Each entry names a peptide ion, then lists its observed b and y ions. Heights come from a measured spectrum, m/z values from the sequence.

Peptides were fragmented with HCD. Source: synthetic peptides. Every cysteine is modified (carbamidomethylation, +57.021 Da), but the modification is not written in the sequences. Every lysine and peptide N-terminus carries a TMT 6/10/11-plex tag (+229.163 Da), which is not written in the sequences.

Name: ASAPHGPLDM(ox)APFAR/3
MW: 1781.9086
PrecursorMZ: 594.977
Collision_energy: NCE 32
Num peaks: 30
175.119 120 y1
246.156 20 y2
301.207 30 b1
347.198 699 b5++
375.708 759 b6++
388.239 60 b2
393.224 10 y3
424.235 100 b7++
459.276 999 b3
480.777 170 b8++
490.277 270 y4
517.260 280 y9++
538.290 430 b9++
545.771 200 y10++
556.329 360 b4
561.314 190 y5
611.808 130 b10++
614.301 20 y11++
647.327 140 b11++
662.827 30 y12++
693.388 549 b5
708.350 200 y6
750.410 240 b6
769.387 50 b13++
804.906 20 b14++
823.377 250 y7
936.461 100 y8
1033.514 210 y9
1090.535 260 y10
1227.594 20 y11

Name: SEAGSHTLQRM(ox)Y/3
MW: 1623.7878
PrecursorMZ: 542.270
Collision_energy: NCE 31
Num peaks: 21
182.081 60 y1
329.117 20 y2
399.701 370 b6++
446.245 180 b2
450.225 370 b7++
482.737 60 y7++
485.218 30 y3
506.767 70 b8++
517.282 60 b3
526.253 40 y8++
570.796 80 b9++
574.303 280 b4
590.282 40 y10++
613.276 240 y4
648.847 30 b10++
654.804 20 y11++
661.335 999 b5
726.360 430 y5
798.394 60 b6
827.408 569 y6
964.467 20 y7

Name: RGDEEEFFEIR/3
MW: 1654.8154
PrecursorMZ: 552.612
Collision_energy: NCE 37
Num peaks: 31
175.119 480 y1
193.639 50 b1++
222.150 30 b2++
279.664 999 b3++
282.661 20 y4++
288.203 999 y2
344.185 200 b4++
356.195 10 y5++
386.271 20 b1
408.706 260 b5++
417.246 170 y3
443.293 10 b2
473.227 629 b6++
546.762 589 b7++
558.320 50 b3
564.314 360 y4
620.296 330 b8++
684.817 569 b9++
687.362 30 b4
711.382 330 y5
741.359 50 b10++
816.405 50 b5
840.425 170 y6
945.448 150 b6
969.468 90 y7
1092.516 110 b7
1098.510 130 y8
1213.537 20 y9
1239.584 20 b8
1270.559 20 y10
1368.627 30 b9

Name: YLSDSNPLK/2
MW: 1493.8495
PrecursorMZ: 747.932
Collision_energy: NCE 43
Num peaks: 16
376.276 809 y1
393.234 999 b1
489.360 90 y2
506.318 320 b2
586.413 589 y3
593.350 120 b3
700.456 50 y4
708.377 480 b4
787.488 80 y5
795.409 140 b5
902.514 20 y6
909.452 190 b6
989.547 30 y7
1006.504 30 b7
1102.631 20 y8
1119.588 10 b8

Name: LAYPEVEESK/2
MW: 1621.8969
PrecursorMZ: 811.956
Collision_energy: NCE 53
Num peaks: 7
343.254 999 b1
376.276 70 y1
414.291 450 b2
463.308 70 y2
577.355 70 b3
592.350 20 y3
721.393 10 y4

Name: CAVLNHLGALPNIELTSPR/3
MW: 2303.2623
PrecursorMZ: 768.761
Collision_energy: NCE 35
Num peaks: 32
175.119 60 y1
272.172 70 y2
359.204 40 y3
390.201 40 b1
460.251 50 y4
461.238 110 b2
462.750 549 b6++
513.783 20 y9++
519.292 140 b7++
547.803 490 b8++
560.306 280 b3
570.325 10 y10++
573.336 110 y5
583.321 270 b9++
639.863 40 b10++
673.390 300 b4
702.378 70 y6
745.411 20 b12++
759.425 80 y14++
787.433 999 b5
815.462 40 y7
924.492 70 b6
929.505 60 y8
973.540 10 b16++
1026.558 879 y9
1094.598 20 b8
1139.642 120 y10
1165.635 20 b9
1210.679 80 y11
1267.700 539 y12
1278.719 20 b10
1380.785 150 y13

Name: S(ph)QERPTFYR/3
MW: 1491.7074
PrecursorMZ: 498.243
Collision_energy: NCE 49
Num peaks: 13
175.119 999 y1
338.182 200 y2
342.179 50 y5++
397.169 80 b1
405.689 20 b4++
420.230 70 y6++
484.751 30 y7++
485.251 250 y3
525.227 10 b2
548.780 10 y8++
578.273 20 b7++
586.298 260 y4
683.351 529 y5

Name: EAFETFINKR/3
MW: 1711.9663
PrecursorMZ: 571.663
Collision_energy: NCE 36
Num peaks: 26
175.119 500 y1
266.692 90 y2++
323.714 60 y3++
359.213 360 b1
380.256 80 y4++
430.250 390 b2
453.790 100 y5++
504.314 809 y6++
532.377 30 y2
568.835 130 y7++
577.318 639 b3
642.369 320 y8++
646.420 170 y3
677.888 839 y9++
706.361 999 b4
759.504 160 y4
769.935 629 b9++
807.409 899 b5
906.572 140 y5
954.477 500 b6
1007.620 180 y6
1067.561 120 b7
1136.662 120 y7
1181.604 60 b8
1283.731 80 y8
1354.768 80 y9

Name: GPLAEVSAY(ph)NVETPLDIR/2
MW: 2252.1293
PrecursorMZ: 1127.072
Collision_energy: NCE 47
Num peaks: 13
175.119 420 y1
287.192 270 b1
288.203 999 y2
384.244 90 b2
403.230 20 y3
497.328 240 b3
568.366 220 b4
613.367 70 y5
697.408 300 b5
714.414 40 y6
796.477 80 b6
883.509 70 b7
954.546 40 b8

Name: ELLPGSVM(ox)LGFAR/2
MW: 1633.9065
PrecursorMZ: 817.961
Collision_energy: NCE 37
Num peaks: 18
175.119 200 y1
246.156 32 y2
359.213 757 b1
393.224 21 y3
450.246 63 y4
472.297 978 b2
525.774 21 y10++
563.330 74 y5
585.381 999 b3
682.434 21 b4
739.455 53 b5
826.487 126 b6
925.556 95 b7
953.487 11 y9
1050.540 147 y10
1072.591 21 b8
1163.624 32 y11
1276.708 21 y12